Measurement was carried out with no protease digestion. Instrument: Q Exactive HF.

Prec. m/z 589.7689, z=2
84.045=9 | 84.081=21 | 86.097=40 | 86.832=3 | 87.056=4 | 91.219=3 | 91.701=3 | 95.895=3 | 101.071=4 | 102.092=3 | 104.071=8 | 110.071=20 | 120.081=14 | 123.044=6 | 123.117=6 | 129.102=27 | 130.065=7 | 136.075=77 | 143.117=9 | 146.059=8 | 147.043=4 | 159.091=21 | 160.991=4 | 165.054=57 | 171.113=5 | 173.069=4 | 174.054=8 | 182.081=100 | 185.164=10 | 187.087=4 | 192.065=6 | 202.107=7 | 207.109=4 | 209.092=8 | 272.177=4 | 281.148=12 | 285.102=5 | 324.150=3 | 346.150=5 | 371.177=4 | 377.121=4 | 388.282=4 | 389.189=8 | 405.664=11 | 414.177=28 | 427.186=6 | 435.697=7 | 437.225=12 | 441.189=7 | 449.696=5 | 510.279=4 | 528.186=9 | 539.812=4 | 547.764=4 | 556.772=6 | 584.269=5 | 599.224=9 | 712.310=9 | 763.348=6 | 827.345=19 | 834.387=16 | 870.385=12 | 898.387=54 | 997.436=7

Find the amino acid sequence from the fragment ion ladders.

Converting the precursor at m/z 589.7689 (2+) to neutral mass gives 1177.523 Da.

The b series goes from the N-terminus, and its starting value is a proton (1.007):
b? 437.225: +436.218 = residues not identified by this step
b? 584.269: +147.044 = M(+15.99)
b? 712.310: +128.041 = Q
b? 827.345: +115.035 = D
b? 898.387: +71.042 = A
b? 997.436: +99.049 = V
End of the b ladder to MH+ - H2O: 163.08 = Y

These singly charged ions give only part of the sequence: <gap 436.218>M[Oxidation]QDAVY.

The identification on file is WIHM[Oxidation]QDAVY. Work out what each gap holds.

Gap 436.218 -> WIH (436.222)
Whole peptide: calculated 1177.523 Da, measured 1177.523.

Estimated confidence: 0.99
Ions assigned: y1 = 182.081, immonium Y = 136.075, b7 = 898.387, immonium L/I = 86.097, b6++ = 414.177, immonium W = 159.091, immonium H = 110.071, b6 = 827.345, b7-CH4SO = 834.387, a7 = 870.385, y2 = 281.148, b3 = 437.225, b6-NH3++ = 405.664, immonium Q-NH3 = 84.045, b5 = 712.310, internal AV-CO = 143.117, internal HM[Oxidation]QD = 528.186, b8 = 997.436, b7-NH3++ = 441.189, b6-CH4SO = 763.348, internal HM[Oxidation] = 285.102, internal AV = 171.113, b7++ = 449.696, b4 = 584.269, immonium Q = 101.071, a2 = 272.177